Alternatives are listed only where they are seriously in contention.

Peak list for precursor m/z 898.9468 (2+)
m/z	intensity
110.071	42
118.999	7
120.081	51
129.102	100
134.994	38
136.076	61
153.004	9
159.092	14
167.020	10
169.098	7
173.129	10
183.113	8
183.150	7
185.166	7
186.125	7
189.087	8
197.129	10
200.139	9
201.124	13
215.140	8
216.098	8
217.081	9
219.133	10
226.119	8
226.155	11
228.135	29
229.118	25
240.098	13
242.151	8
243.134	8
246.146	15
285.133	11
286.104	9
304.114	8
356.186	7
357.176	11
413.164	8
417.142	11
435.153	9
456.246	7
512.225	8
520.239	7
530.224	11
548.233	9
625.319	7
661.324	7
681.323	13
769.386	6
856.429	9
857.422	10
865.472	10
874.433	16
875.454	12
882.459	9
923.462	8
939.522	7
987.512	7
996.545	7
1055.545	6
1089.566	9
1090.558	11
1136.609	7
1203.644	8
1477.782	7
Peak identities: imm. Y 136.076; a2 189.087; b2 217.081; y2-18 228.135; y2-17 229.118; y2 246.146; b3-18 286.104; b3 304.114; y3-17 357.176; b4-18 417.142; b4 435.153; int NVLE 456.246; b5-18 530.224; b5 548.233; b6 661.324; y6 681.323; b8-18 856.429; b8-17 857.422; b8 874.433; y8 923.462; b9 987.512
Assignment: ESSMILNVLEYGSQQV
Probability correct: 90%
Other contenders: none
PTMs: none | Elemental formula: C77H125N19O28S | Calculated mass: 1795.8662 Da | Precursor error: +7.1 ppm | Explained intensity: 34% | From protein: Proteasome inhibitor PI31 subunit (PSMF1, Q92530) | Residues: 86-101 | Species: Homo sapiens | Measured neutral mass: 1795.879 Da | Order not fixed by the main ion series: E1-S2, N7-V8, Y11-Q14, Q15-V16

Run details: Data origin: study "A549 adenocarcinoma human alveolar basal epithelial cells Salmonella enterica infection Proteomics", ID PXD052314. Species listed for the study: Escherichia coli and Homo sapiens. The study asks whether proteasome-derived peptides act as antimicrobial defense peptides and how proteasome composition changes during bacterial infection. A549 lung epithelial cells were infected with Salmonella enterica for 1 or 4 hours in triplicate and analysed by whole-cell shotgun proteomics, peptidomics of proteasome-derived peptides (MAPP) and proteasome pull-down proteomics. Conditions of this sample: strain: A549; material: cells. No protease step here; the peptides were measured undigested. Fragment spectra were generated by HCD and measured on Orbitrap Exploris 480.